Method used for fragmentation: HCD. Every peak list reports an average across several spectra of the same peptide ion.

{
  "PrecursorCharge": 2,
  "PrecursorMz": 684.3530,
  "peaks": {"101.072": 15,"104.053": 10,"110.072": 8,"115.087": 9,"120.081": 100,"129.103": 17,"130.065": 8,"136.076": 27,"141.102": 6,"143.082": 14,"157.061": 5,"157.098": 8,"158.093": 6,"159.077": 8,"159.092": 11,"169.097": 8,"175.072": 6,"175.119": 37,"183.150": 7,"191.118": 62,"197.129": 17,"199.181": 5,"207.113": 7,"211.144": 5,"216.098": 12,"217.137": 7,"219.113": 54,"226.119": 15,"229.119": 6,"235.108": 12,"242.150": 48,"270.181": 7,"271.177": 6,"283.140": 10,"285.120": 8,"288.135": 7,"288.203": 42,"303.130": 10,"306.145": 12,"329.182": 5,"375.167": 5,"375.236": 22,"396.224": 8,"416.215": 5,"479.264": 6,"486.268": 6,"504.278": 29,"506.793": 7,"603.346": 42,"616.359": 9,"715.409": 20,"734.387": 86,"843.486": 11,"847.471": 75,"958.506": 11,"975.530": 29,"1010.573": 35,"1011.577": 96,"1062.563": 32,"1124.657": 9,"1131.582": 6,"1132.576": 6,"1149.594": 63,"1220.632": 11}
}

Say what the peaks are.
101.072 -> imm. Q | 104.053 -> imm. M | 120.081 -> imm. F | 157.061 -> SS-H2O internal | 158.093 -> y1-NH3 | 159.077 -> AS internal | 175.072 -> SS internal | 175.119 -> y1 | 191.118 -> a2 | 216.098 -> SQ internal | 219.113 -> b2 | 229.119 -> VE internal | 242.150 -> QL internal | 271.177 -> y2-NH3 | 285.120 -> SSQ-H2O internal | 288.135 -> b3-H2O | 288.203 -> y2 | 303.130 -> SSQ internal | 306.145 -> b3 | 329.182 -> SQL internal | 375.167 -> b4-H2O | 375.236 -> y3 | 416.215 -> SSQL internal | 479.264 -> y8-H2O²⁺ | 486.268 -> y4-H2O | 504.278 -> y4 | 603.346 -> y5 | 734.387 -> y6 | 847.471 -> y7 | 958.506 -> y8-NH3 | 975.530 -> y8 | 1062.563 -> y9 | 1131.582 -> y10-H2O | 1132.576 -> y10-NH3 | 1149.594 -> y10 | 1220.632 -> y11

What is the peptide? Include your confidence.
FASSQLMVESIR [almost certain, 99%]

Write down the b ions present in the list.
b2 and b3.

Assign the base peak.
The peak at m/z 120.081 is imm. F: the immonium ion of phenylalanine.

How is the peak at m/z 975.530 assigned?
The signal at m/z 975.530 is annotated y8: the last 8 residues (QLMVESIR), charge 1+.

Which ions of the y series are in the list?
y1, y2, y3, y4, y5, y6, y7, y8, y9, y10 and y11.